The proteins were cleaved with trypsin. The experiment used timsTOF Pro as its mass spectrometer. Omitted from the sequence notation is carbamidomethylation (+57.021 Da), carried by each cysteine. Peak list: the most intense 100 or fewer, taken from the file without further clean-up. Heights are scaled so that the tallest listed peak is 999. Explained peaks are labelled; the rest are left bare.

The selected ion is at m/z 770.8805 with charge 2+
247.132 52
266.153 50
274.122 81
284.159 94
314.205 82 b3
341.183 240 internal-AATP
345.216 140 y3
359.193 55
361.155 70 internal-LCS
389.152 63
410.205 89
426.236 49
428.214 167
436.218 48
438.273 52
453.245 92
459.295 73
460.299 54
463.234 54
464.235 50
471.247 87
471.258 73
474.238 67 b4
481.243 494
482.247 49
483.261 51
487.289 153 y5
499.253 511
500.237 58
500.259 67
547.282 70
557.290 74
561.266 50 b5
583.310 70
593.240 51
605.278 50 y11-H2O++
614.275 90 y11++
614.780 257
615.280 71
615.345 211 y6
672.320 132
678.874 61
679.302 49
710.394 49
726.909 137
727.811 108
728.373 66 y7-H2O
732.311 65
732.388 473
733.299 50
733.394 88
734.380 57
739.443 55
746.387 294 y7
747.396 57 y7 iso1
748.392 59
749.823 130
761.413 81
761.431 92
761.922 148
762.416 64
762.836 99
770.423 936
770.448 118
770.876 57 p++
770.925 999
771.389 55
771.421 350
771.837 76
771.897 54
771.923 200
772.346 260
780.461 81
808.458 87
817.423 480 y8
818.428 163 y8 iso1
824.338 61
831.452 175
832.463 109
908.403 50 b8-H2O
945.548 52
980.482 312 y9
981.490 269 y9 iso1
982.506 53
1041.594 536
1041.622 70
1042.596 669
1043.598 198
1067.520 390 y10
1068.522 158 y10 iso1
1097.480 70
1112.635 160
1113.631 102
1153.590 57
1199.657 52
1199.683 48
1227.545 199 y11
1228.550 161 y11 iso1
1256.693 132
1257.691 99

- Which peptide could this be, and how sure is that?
  1. TVLCSYAMQAATPK, near certain